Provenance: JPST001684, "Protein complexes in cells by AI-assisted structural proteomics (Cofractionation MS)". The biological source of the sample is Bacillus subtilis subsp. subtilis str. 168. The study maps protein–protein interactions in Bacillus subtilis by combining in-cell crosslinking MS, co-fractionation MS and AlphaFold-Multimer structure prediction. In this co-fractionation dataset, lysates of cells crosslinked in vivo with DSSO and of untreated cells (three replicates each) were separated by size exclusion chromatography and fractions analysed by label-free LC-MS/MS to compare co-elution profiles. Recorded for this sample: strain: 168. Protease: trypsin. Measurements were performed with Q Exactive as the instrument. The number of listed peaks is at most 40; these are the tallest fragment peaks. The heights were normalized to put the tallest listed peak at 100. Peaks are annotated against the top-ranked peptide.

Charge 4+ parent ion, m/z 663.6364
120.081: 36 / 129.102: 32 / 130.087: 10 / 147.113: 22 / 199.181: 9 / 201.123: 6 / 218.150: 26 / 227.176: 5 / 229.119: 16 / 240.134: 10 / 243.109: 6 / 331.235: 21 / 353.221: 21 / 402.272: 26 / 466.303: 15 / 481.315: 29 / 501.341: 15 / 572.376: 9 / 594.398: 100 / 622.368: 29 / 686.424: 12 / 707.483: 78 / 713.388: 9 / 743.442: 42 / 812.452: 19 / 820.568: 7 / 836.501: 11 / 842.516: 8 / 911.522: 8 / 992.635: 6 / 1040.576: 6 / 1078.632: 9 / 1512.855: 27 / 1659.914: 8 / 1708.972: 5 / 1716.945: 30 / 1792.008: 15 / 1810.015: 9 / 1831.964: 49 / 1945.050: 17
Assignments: 147.113 y1 +K | 218.150 y2 +A | 331.235 y3 +L | 402.272 y4 +A | 501.341 y5 +V | 572.376 y6 +A | 686.424 y7 +N | 743.442 y8 +G | 842.516 y9 +V | 1512.855 y15 | 1659.914 y16 +F | 1716.945 y17 +G | 1831.964 y18 +D | 1945.050 y19 +L | 481.315 b5 | 594.398 b6 +I | 707.483 b7 +I | 820.568 b8 +L | 1708.972 b16 | 1810.015 b17 +T | 1040.576 b20++ +VGN | 129.102 y1-H2O | 130.087 y1-NH3 | 201.123 y2-NH3 | 1792.008 b17-H2O | 199.181 int(LI-CO) | 227.176 int(LI) | 229.119 int(LD) | 240.134 int(PAA) | 243.109 int(GNA) | 353.221 int(PAAL) | 466.303 int(PAALI) | 120.081 immonium F
Candidate sequences:
1. KPAALIILDGFGLRNETVGNAVALAK: 0.99
Modified residues: none; Elemental formula: C120H203N33O34; Error: -0.2 ppm; Explained intensity: 89%; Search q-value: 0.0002; Protein: 2,3-bisphosphoglycerate-independent phosphoglycerate mutase (gpmI, P39773); Location: 4-29; Species: Bacillus subtilis